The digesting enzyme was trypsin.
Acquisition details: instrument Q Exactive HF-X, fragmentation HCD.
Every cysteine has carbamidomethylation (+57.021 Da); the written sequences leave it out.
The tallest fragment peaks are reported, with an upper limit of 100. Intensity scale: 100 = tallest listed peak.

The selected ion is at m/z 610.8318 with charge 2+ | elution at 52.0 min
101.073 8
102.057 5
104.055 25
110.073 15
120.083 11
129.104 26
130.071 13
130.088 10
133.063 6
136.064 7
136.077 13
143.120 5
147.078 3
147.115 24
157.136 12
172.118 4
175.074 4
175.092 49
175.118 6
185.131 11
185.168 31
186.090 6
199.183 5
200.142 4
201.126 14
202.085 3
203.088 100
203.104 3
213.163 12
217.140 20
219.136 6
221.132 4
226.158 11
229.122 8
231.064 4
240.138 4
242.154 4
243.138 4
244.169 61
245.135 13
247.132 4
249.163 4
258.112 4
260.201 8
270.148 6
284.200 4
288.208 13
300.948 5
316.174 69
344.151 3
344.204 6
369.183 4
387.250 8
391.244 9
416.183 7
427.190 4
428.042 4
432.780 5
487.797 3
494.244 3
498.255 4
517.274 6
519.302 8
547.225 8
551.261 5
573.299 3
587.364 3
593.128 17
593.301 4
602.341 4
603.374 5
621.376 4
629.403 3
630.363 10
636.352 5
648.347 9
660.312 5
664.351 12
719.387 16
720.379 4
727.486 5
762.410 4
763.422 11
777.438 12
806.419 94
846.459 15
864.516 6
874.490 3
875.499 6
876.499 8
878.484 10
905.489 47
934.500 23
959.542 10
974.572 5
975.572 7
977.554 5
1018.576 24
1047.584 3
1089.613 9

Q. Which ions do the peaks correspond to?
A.
203.088,b(2)
806.419,y(7)
316.174,b(3)
175.092,a(2)
905.489,y(8)
185.168,int. LV-28
129.104,y(1)-18
104.055,imm(M)
147.115,y(1)
1018.576,y(9)
217.140,int. ML-28
719.387,y(6)
245.135,int. ML
213.163,int. LV
157.136,int. AL-28
185.131,int. AL
130.088,y(1)-17
1089.613,y(10)
648.347,y(5)
391.244,y(3)
260.201,y(2)
519.302,y(4)
101.073,imm(Q)
416.183,int. SAEQ
102.057,imm(E)
258.112,int. EQ
284.200,int. ALV

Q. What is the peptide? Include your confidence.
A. MALVSAEQMLK (0.99)

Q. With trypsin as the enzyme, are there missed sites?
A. None.

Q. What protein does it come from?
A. Fructose-1,6-bisphosphate aldolase, class II (fba, A0A1D2LKQ5, Brochothrix thermosphacta), residues 1 to 11 (shared; other genes: 1).

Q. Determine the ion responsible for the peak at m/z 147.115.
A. The ion y(1) accounts for m/z 147.115: the last residue (K), charge 1+.

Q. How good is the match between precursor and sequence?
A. Calculated m/z 610.8225 implies an error of +15.2 ppm.